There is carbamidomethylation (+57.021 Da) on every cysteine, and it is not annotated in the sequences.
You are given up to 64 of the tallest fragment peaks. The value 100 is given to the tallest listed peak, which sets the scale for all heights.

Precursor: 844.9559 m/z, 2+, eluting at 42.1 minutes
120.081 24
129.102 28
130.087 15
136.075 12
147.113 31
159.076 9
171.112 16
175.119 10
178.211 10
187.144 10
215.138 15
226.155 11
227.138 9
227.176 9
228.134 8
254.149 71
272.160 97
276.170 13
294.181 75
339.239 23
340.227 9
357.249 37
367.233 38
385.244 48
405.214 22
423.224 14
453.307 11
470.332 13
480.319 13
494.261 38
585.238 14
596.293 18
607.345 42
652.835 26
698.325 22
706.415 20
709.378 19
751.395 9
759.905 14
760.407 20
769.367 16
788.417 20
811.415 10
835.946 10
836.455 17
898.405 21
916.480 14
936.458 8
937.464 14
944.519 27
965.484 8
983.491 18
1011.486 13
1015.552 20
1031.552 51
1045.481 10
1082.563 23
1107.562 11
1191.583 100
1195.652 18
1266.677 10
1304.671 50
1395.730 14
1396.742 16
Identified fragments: 120.081 imm F, 129.102 y1-18, 130.087 y1-17, 147.113 y1, 159.076 int. GT, 171.112 b2, 187.144 int. TL-28, 215.138 int. TL, 227.176 int. LL, 254.149 b3-18, 272.160 b3, 276.170 y2-18, 294.181 y2, 357.249 a4, 367.233 b4-18, 385.244 b4, 405.214 y3-18, 423.224 y3, 480.319 b5-18, 494.261 y4, 596.293 y10^2, 607.345 y5, 652.835 y11^2, 706.415 y6, 709.378 y12^2, 751.395 y13-17^2, 759.905 y13^2, 760.407 y13^2+i, 788.417 y14^2, 835.946 prec-18^2, 836.455 prec-18^2+i, 944.519 y8, 965.484 b9-18, 983.491 b9, 1031.552 y9, 1082.563 b10, 1191.583 y10, 1195.652 b11, 1266.677 b12, 1304.671 y11, 1395.730 b13, 1396.742 b13+i
Best candidate: IGTLLCSTHVLAEFK [confident]
PTMs: only the fixed ones | Elemental formula: C76H125N19O22S | Calculated mass: 1687.8967 Da | Mass error: +0.3 ppm | Share of listed intensity explained: 80% | Measured neutral mass: 1687.897 Da

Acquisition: Sample details: run type: standard; material: synthetic tryptic peptide pool. Fragmentation was carried out by HCD, with Orbitrap Fusion ETD as the instrument. The sample consists of synthetic peptides.